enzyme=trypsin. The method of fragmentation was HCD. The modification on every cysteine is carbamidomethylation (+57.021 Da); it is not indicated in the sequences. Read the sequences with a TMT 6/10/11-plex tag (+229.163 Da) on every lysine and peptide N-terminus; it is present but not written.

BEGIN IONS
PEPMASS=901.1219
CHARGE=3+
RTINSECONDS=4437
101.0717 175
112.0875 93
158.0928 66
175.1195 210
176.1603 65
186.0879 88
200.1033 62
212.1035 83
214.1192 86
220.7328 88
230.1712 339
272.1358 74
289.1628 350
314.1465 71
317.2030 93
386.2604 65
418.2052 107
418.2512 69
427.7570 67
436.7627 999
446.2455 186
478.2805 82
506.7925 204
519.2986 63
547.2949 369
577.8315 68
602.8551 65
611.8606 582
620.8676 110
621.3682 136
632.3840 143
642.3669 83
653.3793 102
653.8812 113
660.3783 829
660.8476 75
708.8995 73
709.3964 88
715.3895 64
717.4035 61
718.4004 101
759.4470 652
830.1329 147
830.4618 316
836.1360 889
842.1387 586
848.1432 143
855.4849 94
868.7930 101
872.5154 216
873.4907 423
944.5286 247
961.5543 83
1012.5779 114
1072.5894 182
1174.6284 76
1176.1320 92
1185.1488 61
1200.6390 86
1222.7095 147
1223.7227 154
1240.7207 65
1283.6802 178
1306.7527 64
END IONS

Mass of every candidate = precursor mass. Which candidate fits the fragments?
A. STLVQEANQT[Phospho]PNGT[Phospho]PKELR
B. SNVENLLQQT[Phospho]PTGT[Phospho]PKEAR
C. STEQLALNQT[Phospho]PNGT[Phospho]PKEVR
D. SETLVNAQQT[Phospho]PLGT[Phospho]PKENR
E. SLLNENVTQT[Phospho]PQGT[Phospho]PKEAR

D, peptide SETLVNAQQT[Phospho]PLGT[Phospho]PKENR.

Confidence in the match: firm, 99%
Interpreted peaks: 101.0717 Q immonium; 112.0875 R-NH3 immonium; 158.0928 y1-NH3; 175.1195 y1; 186.0879 internal NA; 200.1033 internal AQ; 214.1192 internal VN; 230.1712 intact tag; 272.1358 y2-NH3; 289.1628 y2; 314.1465 internal NAQ; 317.2030 b1; 418.2052 y3; 418.2512 a2; 427.7570 y5-H2O^2+; 436.7627 y5^2+; 446.2455 b2; 478.2805 y6-H3PO4^2+; 506.7925 y7-H3PO4^2+; 519.2986 a3; 547.2949 b3; 611.8606 y9-H3PO4^2+; 632.3840 a4; 642.3669 b4-H2O; 660.3783 b4; 660.8476 y9^2+; 759.4470 b5; 855.4849 b6-H2O; 872.5154 y5; 873.4907 b6; 944.5286 b7; 1012.5779 y7-H3PO4; 1072.5894 b8; 1200.6390 b9; 1222.7095 y9-H3PO4; 1223.7227 y9-H3PO4 isotope; 1283.6802 b10-H3PO4